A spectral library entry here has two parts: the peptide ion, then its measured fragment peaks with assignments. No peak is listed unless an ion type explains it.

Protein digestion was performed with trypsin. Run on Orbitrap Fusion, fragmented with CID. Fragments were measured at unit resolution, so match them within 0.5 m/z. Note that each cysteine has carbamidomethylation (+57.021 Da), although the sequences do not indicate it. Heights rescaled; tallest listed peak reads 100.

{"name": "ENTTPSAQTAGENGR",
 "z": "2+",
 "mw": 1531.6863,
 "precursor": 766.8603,
 "Mz": [327.24,428.04,446.23,532.24,544.50,603.32,683.38,701.27,704.32,757.98,832.37,833.34,903.42,930.31,1001.57,1070.48,1087.56,1088.58,1171.58,1289.59],
 "intensity": [9,17,11,30,46,5,4,5,13,5,16,6,8,4,8,4,100,45,5,4],
 "assignment": ["b3-H2O+","b4-H2O+","b4+","y5+","y11++","y6+","b7-H2O+","b7+","y7+","p-H2O++","y8+","y8+ iso1","y9+","b9+","b10+","y11-NH3+","y11+","y11+ iso1","y12-NH3+","y13+"]}
Confidence: firm, 99%